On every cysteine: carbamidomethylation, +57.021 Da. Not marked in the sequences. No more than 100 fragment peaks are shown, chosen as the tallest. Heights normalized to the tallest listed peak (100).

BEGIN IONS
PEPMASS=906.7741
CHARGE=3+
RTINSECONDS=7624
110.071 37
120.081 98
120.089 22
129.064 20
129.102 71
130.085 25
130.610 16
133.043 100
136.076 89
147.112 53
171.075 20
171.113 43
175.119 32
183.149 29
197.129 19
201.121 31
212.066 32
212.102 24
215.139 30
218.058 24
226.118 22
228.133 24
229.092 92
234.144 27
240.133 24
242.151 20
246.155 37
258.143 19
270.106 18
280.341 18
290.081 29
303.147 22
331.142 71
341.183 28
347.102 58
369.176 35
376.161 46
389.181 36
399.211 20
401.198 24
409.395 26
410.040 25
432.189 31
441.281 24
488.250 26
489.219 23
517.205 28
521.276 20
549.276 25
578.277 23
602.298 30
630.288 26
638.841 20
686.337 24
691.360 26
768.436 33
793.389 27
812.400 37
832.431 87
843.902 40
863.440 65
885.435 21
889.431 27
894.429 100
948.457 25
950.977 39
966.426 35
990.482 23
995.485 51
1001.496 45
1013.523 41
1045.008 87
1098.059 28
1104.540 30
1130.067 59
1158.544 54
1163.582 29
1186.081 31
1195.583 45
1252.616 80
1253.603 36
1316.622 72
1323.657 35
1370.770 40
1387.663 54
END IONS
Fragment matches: 147.112 (y1 +K) | 832.431 (y7) | 995.485 (y8 +Y) | 1158.544 (y9 +Y) | 1316.622 (y11 +GT) | 1387.663 (y12 +A) | 843.902 (y15^2 +GEL) | 894.429 (y16^2 +T) | 950.977 (y17^2 +L) | 1001.496 (y18^2 +T) | 1045.008 (y19^2 +S) | 1130.067 (y21^2 +GL) | 171.113 (b2 +LG) | 331.142 (b3 +C) | 517.205 (b5 +EG) | 630.288 (b6 +L) | 129.102 (y1-H2O) | 130.085 (y1-NH3) | 768.436 (y7-CH4SO) | 1323.657 (y12-CH4SO) | 885.435 (y16-H2O^2) | 1098.059 (y21-CH4SO^2) | 1186.081 (y22-NH3^2) | 303.147 (a3) | 602.298 (a6) | 240.133 (int. GLS-H2O) | 242.151 (int. LAG) | 258.143 (int. GLS) | 347.102 (int. GCE) | 401.198 (int. LTGE) | 133.043 (C(cam) immonium) | 136.076 (Y immonium)
Peptide: LGCEGLSTLTGELAGTYYPLRGM(ox)DK (99%)
PTMs: oxidation on M23 | Precursor mass error: -1.3 ppm | Order not fixed by the main ion series: L1-G2, G11-L13, G15-T16, P19-D24

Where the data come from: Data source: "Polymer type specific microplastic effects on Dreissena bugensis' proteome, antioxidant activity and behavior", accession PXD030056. Source species: Dreissena rostriformis bugensis. Conditions of this sample: material: digestive gland. Protein digestion was performed with trypsin. Spectra were acquired on Q Exactive HF-X.